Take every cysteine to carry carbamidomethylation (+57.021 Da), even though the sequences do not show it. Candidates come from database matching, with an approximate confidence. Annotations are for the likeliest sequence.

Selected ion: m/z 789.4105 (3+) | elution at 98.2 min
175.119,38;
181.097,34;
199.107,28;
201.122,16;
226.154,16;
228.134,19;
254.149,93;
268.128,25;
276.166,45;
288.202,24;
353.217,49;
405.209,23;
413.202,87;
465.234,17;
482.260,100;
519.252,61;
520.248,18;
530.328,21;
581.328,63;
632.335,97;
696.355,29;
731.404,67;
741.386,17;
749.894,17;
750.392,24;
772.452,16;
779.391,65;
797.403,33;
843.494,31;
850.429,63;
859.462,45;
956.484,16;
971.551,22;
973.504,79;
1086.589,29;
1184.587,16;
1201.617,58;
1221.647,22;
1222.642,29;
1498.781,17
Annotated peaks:
y1 175.119
y2 276.166
y3 405.209
y4 519.252
y5 632.335
y6 731.404
y7 859.462
y8 973.504
y9 1086.589
y10 1201.617
y13 1498.781
y13(2+) 749.894
b2 254.149
b3 353.217
b4 482.260
b5 581.328
b6 696.355
b7 797.403
y8-17 956.484
y10-17 1184.587
y13-17(2+) 741.386
b4-17 465.234
b7-18 779.391
b8-18 850.429
a2 226.154
int PT-18 181.097
int PT 199.107
int TV 201.122
int LN 228.134
int PTVD 413.202
y13(2+) iso1 750.392
Best hit: (+26.02)-LNVEVDTAPTVDLNQVLNETR (prob. 85%)
PTMs: an acetaldehyde adduct on the N-terminus; Explained intensity: 87%; From protein: Keratin, type I cuticular Ha4 (KRT34, O76011); Protein positions: 209-229; Organism: Homo sapiens; Order not fixed by the main ion series: L1-N2, P9-V11

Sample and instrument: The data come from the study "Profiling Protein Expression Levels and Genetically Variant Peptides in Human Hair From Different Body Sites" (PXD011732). The analysed material came from Homo sapiens. Protein digestion was performed with trypsin. The fragmentation method was HCD, and the measurements were made on Q Exactive.